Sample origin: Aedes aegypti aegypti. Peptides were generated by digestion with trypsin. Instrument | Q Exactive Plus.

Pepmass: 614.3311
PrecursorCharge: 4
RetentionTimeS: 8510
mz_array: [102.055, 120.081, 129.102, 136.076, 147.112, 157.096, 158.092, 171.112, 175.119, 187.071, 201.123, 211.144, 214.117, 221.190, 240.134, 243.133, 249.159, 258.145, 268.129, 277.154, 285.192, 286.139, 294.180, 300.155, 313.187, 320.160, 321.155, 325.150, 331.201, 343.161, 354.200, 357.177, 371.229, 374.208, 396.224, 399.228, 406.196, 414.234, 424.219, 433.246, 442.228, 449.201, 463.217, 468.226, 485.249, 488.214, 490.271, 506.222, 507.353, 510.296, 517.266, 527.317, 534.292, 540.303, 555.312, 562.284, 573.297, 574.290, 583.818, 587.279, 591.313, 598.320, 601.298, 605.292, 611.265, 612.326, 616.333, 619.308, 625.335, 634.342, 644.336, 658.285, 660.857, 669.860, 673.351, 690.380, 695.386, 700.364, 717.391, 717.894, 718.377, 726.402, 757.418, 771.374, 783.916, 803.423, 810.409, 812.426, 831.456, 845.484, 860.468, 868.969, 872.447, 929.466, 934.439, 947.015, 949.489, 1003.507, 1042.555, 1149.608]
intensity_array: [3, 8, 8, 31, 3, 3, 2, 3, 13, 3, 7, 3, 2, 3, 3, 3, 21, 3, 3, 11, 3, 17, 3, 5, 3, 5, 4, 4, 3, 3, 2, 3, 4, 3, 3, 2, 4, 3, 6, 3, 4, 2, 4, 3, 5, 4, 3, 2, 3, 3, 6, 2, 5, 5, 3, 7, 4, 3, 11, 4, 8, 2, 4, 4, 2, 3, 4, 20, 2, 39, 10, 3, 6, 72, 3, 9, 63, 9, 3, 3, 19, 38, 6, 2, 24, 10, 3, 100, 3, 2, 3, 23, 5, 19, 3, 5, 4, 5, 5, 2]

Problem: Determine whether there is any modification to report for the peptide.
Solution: Nope.

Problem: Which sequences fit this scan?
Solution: YLEGVGVIGDIATSIRDPIFYR 0.99

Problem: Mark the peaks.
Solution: immonium E at 102.055, immonium F at 120.081, int(GV-CO) at 129.102, immonium Y at 136.076, int(GV) at 157.096, y1-NH3 at 158.092, int(IG) at 171.112, y1 at 175.119, int(EG) at 187.071, int(SI) at 201.123, int(PI) at 211.144, int(GVG) at 214.117, int(LE) at 243.133, a2 at 249.159, int(EGV-H2O) at 268.129, b2 at 277.154, int(EGV) at 286.139, int(LEG) at 300.155, int(GVGV) at 313.187, y2-NH3 at 321.155, int(EGVG) at 343.161, int(GDIA) at 357.177, b3 at 406.196, int(IFY) at 424.219, b4 at 463.217, y3-NH3 at 468.226, y3 at 485.249, a5 at 534.292, y8^2+ at 540.303, b5 at 562.284, y9^2+ at 583.818, a6 at 591.313, b6-H2O at 601.298, b6 at 619.308, y10-H2O^2+ at 625.335, y10^2+ at 634.342, y11-H2O^2+ at 660.857, y11^2+ at 669.860, a7 at 690.380, y5 at 695.386, b7-H2O at 700.364, y12-H2O^2+ at 717.391, y12-NH3^2+ at 717.894, b7 at 718.377, y12^2+ at 726.402, y13^2+ at 783.916, y14-H2O^2+ at 803.423, y6 at 810.409, y14^2+ at 812.426, b8 at 831.456, y15^2+ at 868.969, y17^2+ at 947.015, y7-NH3 at 949.489, b10 at 1003.507, y9-NH3 at 1149.608

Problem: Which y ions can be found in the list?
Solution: y1, y3, y5, y6, y8, y9, y10, y11, y12, y13, y14, y15 and y17.

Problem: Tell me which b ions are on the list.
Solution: b2, b3, b4, b5, b6, b7, b8 and b10.